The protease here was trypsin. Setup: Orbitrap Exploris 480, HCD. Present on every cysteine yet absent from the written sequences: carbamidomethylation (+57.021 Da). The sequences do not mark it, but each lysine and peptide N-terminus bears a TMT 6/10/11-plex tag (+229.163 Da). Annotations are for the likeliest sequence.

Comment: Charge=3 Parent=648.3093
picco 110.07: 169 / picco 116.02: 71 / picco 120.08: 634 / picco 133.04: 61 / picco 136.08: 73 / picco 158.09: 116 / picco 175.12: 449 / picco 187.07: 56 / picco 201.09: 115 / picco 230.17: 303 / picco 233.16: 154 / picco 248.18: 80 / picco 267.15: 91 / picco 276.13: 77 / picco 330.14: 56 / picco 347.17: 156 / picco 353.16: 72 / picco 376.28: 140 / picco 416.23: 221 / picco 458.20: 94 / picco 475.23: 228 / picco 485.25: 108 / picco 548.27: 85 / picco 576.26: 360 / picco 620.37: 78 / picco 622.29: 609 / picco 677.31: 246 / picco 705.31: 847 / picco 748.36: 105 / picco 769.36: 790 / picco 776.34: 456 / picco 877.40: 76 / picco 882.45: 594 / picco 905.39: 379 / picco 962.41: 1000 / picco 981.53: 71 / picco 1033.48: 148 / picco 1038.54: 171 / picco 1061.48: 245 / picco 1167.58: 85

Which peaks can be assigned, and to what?
| m/z | ion |
|---|---|
| 120.08 | imm. F |
| 133.04 | imm. C(cam) |
| 158.09 | y1-NH3 |
| 175.12 | y1 |
| 187.07 | internal-EG |
| 201.09 | internal-Q(deam)A |
| 230.17 | intact tag |
| 276.13 | internal-FQ |
| 330.14 | y3-NH3 |
| 347.17 | y3 |
| 416.23 | b2 |
| 458.20 | y4-NH3 |
| 475.23 | y4 |
| 548.27 | a3 |
| 576.26 | b3 |
| 622.29 | y5 |
| 677.31 | a4 |
| 705.31 | b4 |
| 769.36 | y6 |
| 776.34 | b5 |
| 877.40 | a6 |
| 882.45 | y7 |
| 905.39 | b6 |
| 962.41 | b7 |
| 1033.48 | a8 |
| 1038.54 | y9 |
| 1061.48 | b8 |
| 1167.58 | y10 |

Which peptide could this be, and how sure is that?
* GECQ(deam)AEGVLFFQGDR (very strong)

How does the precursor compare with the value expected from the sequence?
Theoretical m/z = 648.3104, thus error = -1.7 ppm.

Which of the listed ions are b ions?
b2, b3, b4, b5, b6, b7 and b8.